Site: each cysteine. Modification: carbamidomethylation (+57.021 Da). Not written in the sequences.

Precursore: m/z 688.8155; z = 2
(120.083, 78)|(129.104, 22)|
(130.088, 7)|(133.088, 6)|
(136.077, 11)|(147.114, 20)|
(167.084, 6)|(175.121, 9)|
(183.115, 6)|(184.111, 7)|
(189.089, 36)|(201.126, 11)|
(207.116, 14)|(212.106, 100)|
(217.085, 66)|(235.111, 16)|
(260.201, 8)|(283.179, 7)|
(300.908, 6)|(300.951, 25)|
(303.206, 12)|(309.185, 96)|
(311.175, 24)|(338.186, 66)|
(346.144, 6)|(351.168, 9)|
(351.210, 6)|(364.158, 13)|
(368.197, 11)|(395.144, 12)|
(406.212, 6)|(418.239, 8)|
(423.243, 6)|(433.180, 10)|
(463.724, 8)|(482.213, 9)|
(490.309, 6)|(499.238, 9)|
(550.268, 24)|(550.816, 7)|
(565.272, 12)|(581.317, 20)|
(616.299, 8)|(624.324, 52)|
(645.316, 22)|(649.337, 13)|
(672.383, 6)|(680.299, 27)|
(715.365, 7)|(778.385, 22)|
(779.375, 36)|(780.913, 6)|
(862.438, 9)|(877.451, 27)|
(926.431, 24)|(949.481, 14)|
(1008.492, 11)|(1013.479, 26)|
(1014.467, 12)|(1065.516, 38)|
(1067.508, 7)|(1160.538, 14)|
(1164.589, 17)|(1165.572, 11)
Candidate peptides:
- SEFSFVDM[+15.9949]N[+0.9840]GVK	99%
Modified residues: oxidation on M8 and deamidation on N9
Formula: C60H89N13O22S
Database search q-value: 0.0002
Identified fragments: 120.083 is imm. F, 129.104 is y1-H2O, 130.088 is y1-NH3, 147.114 is y1, 189.089 is a2, 217.085 is b2, 303.206 is y3, 346.144 is b3-H2O, 364.158 is b3, 418.239 is y4, 433.180 is b4-H2O, 463.724 is y8++, 565.272 is y5, 616.299 is y6-CH4SO, 680.299 is y6, 779.375 is y7, 862.438 is y8-CH4SO, 926.431 is y8, 1013.479 is y9, 1160.538 is y10

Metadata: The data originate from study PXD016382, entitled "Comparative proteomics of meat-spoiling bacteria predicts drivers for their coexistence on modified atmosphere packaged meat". The sample: material: bacterial cells; medium: meat simulation medium; time: exponential growth phase. Protease for the digest: trypsin. Recorded with HCD fragmentation (instrument: Q Exactive HF-X).